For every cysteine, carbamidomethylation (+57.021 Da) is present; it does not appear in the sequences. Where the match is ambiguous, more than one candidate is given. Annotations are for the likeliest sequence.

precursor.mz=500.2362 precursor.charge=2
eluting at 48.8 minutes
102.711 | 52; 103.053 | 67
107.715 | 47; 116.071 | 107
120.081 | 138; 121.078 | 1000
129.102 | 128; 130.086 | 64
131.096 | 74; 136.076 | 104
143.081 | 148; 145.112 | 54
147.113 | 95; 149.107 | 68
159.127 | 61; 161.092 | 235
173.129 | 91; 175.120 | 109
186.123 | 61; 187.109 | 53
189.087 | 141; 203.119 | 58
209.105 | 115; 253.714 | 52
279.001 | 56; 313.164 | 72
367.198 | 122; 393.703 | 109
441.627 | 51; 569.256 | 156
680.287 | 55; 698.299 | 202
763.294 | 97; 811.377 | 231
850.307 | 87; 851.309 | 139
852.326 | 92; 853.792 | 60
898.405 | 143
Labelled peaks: y1-H2O = 129.102 | y1-NH3 = 130.086 | imm. Y = 136.076 | y1 = 147.113 | a2 = 161.092 | b2 = 189.087 | y3 = 367.198 | y5 = 569.256 | y6-H2O = 680.287 | y6 = 698.299 | y7 = 811.377 | y8 = 898.405
ID: TSLESDGYK
Conf.: high, 99%
Mods: none | Elemental formula: C42H66N10O18 | Matched intensity: 35% | Cleavages seen: 6 of 8 | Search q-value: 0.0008 | Protein's organism: Physcomitrium patens | Precursor neutral mass: 998.458 Da | Order not fixed by the main ion series: S5-D6, G7-Y8

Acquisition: Species: Physcomitrium patens. Sample details: material: protonema; treatment: low light; mixed genotypes: wild type background (plastid roGFP2 sensor line) and gr1 knockout. Proteins were proteolysed with trypsin. Fragmentation was carried out by HCD, with Q Exactive as the instrument.